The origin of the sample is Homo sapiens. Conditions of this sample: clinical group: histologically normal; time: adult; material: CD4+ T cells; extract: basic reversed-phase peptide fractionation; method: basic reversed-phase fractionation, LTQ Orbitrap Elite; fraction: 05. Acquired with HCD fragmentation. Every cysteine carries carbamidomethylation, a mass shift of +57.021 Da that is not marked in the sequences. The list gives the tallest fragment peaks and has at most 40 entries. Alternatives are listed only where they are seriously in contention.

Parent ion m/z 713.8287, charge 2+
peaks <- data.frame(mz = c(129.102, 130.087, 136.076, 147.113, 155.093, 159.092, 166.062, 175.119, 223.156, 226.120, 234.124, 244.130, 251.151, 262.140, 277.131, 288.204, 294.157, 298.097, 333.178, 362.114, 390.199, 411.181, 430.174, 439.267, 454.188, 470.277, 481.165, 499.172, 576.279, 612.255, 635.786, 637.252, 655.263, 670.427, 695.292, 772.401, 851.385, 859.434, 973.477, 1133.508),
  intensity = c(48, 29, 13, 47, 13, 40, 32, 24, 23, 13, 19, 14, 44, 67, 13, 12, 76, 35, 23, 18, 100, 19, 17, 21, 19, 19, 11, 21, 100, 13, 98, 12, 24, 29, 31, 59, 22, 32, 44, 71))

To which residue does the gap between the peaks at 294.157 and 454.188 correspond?
The gap equals 160.031 and corresponds to cysteine (C) with carbamidomethylation, which has a residue mass of 160.031.

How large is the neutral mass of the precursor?
First m/z − 1.00728, then × 2: 1425.643 Da.

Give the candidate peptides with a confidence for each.
[+43.0058]-IHCNSPVWGADK
Chance of being right: 99%

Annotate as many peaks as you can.
129.102: a1, 130.087: y1-17, 147.113: y1, 159.092: W immonium, 244.130: y2-18, 262.140: y2, 294.157: b2, 298.097: internal HC, 333.178: y3, 362.114: internal CNS, 390.199: y4, 430.174: internal WGAD, 454.188: b3, 499.172: internal HCNS, 576.279: y5, 635.786: y11^2+, 637.252: b5-18, 655.263: b5, 772.401: y7, 851.385: b7, 859.434: y8, 973.477: y9, 1133.508: y10